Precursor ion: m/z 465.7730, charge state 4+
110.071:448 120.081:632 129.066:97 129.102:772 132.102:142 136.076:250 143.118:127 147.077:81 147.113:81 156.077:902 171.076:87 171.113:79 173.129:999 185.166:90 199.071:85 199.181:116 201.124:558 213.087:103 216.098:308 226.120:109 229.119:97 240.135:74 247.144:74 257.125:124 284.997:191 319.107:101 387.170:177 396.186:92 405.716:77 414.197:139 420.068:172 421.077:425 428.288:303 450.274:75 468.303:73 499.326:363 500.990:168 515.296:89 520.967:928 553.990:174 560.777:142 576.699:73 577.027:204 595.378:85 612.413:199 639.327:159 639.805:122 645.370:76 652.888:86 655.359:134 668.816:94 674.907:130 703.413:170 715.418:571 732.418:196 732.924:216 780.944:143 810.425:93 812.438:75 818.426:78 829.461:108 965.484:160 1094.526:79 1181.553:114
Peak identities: 156.077 [y1 +H]; 257.125 [y2 +T]; 129.066 [y2^2+]; 674.907 [y12^2+]; 450.274 [y12^3+]; 732.418 [y13^2+ +D]; 780.944 [y14^2+ +P]; 520.967 [y14^3+]; 553.990 [y15^3+ +V]; 201.124 [b2 +SL]; 703.413 [b13^2+]; 173.129 [a2]; 110.071 [H immonium]; 732.924 [y13^2+ 13C]
First choice: SLVPDALERKPKAVVTH
Assignment confidence: 90%
Competing matches: none close
Error: +0.0 ppm
Intensity explained: 38%
Cleavages seen: 7 of 16
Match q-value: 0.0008
Likely interfering peptide: TNCLAPLAK (2+), giving 147.113 [y1]; 216.098 [b2]; 319.107 [b3]; 428.288 [y4]; 499.326 [y5]; 715.418 [y7]; 829.461 [y8]

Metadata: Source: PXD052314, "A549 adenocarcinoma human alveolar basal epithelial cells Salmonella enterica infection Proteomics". The study covers Escherichia coli and Homo sapiens. Sample details: strain: A549; material: cells. No protease was added before measurement. These are HCD spectra acquired on Orbitrap Exploris 480.